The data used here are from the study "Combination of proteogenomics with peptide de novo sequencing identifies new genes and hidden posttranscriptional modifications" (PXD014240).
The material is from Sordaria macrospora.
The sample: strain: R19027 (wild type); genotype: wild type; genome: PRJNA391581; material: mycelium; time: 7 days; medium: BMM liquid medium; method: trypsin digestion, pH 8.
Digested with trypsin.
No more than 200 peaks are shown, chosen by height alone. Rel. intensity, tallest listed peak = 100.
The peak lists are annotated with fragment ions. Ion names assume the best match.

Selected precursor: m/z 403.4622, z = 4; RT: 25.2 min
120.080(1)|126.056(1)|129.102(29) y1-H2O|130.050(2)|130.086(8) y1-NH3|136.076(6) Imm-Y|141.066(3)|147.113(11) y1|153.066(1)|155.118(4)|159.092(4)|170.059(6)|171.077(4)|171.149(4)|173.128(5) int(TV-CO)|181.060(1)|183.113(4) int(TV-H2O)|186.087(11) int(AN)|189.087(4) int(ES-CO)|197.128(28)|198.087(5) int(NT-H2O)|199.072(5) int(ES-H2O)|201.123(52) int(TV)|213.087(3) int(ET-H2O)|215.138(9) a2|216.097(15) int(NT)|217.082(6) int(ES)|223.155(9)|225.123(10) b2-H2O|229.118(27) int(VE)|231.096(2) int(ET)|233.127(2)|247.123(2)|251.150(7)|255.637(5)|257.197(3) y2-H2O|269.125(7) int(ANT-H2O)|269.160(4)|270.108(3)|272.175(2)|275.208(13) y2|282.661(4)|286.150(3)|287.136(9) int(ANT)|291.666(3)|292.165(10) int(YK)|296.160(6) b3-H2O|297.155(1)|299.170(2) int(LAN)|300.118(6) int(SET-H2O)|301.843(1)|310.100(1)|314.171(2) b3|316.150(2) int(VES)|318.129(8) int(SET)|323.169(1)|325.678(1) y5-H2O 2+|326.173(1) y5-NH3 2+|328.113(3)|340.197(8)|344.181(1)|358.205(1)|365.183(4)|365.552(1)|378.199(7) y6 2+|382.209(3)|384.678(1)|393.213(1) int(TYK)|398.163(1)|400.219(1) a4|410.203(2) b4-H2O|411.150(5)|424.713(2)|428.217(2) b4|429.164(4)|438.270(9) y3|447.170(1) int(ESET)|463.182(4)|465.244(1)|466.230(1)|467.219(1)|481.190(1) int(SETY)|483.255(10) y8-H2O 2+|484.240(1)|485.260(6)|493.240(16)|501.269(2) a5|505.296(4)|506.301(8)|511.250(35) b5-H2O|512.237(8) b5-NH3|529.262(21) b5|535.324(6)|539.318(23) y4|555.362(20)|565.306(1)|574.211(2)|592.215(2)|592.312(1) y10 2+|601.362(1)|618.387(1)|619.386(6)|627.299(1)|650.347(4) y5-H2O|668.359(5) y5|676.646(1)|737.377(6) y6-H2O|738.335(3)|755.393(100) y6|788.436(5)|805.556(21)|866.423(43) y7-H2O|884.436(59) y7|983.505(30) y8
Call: ELANTVVESETYKK - almost certain
Elemental formula: C70H115N17O26; Monoisotopic mass: 1609.8199 Da; Precursor error: -0.1 ppm; Bond coverage: 11 of 13; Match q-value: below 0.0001; From protein: PH domain-containing protein (SMACR_00211, A0A8S9A1B3); Protein positions: 209-222; Protein's organism: Sordaria macrospora; Precursor neutral mass: 1609.820 Da; Stretches of unproven order: E1-A3